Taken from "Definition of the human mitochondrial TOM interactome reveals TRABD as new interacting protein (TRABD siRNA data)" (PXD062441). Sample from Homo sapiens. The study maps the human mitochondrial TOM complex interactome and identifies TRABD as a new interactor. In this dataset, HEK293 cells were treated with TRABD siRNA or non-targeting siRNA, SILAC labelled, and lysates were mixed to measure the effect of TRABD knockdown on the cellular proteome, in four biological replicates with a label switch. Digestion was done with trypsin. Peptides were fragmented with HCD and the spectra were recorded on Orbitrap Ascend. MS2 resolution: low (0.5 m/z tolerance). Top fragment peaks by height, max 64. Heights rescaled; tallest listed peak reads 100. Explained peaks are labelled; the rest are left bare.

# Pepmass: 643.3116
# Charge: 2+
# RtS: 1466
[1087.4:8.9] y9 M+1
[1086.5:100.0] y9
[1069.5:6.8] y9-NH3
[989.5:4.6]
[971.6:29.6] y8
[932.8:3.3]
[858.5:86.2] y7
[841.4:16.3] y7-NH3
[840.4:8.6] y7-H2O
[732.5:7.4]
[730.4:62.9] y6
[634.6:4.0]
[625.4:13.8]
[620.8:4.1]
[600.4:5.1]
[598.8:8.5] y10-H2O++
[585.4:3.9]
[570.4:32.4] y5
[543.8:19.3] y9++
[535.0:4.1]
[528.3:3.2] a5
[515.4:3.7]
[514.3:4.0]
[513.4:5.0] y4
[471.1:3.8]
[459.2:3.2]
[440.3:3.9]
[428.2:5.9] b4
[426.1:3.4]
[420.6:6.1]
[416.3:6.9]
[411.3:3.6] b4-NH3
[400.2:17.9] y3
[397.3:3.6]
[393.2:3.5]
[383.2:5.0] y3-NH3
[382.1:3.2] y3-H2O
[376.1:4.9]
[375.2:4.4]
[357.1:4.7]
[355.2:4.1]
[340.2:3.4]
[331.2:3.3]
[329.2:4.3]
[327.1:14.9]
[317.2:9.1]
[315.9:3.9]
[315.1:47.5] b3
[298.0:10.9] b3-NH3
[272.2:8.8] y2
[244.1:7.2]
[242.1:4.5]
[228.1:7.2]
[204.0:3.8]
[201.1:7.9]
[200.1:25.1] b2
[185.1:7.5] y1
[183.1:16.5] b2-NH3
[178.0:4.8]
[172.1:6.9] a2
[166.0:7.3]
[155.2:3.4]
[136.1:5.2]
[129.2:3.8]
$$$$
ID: AQDIQC[Carbamidomethyl]GLQSR[Label:13C(6)15N(4)], very high, 99%
Molecular formula: C44[13C]6H86N14[15N]4O19S
Monoisotopic mass: 1284.6120 Da
Mass error: -2.6 ppm
Intensity explained: 73%
Cleavages seen: 9 of 10
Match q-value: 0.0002
Protein: NudC domain-containing protein 2 (NUDCD2, Q8WVJ2)
Location: 40-50
Organism: Homo sapiens
Neutral mass: 1284.609 Da
Order not shown by the fragments: A1-Q2